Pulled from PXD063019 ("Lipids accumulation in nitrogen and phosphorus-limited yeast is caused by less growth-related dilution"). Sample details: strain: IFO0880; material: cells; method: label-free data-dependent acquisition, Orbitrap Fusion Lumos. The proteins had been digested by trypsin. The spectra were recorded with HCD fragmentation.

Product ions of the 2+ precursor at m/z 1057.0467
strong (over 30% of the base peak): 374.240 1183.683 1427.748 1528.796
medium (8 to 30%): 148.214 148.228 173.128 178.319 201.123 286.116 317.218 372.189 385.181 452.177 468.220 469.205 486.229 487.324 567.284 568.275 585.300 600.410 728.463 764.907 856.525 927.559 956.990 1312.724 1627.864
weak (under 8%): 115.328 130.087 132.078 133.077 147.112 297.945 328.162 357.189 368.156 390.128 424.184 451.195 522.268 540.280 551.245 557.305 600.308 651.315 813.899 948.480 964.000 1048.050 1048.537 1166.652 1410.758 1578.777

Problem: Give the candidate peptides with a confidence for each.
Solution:
  TVGNNVTN[Deamidated]EQQAQQLLGGIK	99%

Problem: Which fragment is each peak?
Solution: {"130.087": "y1-NH3+", "147.112": "y1+", "173.128": "a2+", "201.123": "b2+", "286.116": "GNN internal", "317.218": "y3+", "328.162": "NNV internal", "372.189": "b4+", "374.240": "y4+", "385.181": "VGNN internal", "468.220": "b5-H2O+", "469.205": "b5-NH3+", "486.229": "b5+", "487.324": "y5+", "557.305": "a6+", "567.284": "b6-H2O+", "568.275": "b6-NH3+", "585.300": "b6+", "600.410": "y6+", "728.463": "y7+", "764.907": "y14++", "856.525": "y8+", "927.559": "y9+", "948.480": "y18-NH3++", "956.990": "y18++", "1048.050": "precursor-H2O++", "1048.537": "precursor-NH3++", "1166.652": "y11-NH3+", "1183.683": "y11+", "1312.724": "y12+", "1427.748": "y13+", "1528.796": "y14+", "1627.864": "y15+"}

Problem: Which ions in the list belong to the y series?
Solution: y1, y3, y4, y5, y6, y7, y8, y9, y11, y12, y13, y14, y15 and y18.

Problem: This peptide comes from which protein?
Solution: von Willebrand factor, type A domain containing protein (Rt10032_c15g5517, A0A511KMA4, Rhodotorula toruloides), residues 385 to 404 (other genes whose proteins hold it: 2).

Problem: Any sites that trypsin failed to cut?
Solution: Missed sites: 0.

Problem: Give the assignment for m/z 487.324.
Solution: The signal at m/z 487.324 corresponds to y5+, namely the last 5 residues (LGGIK), charge 1+.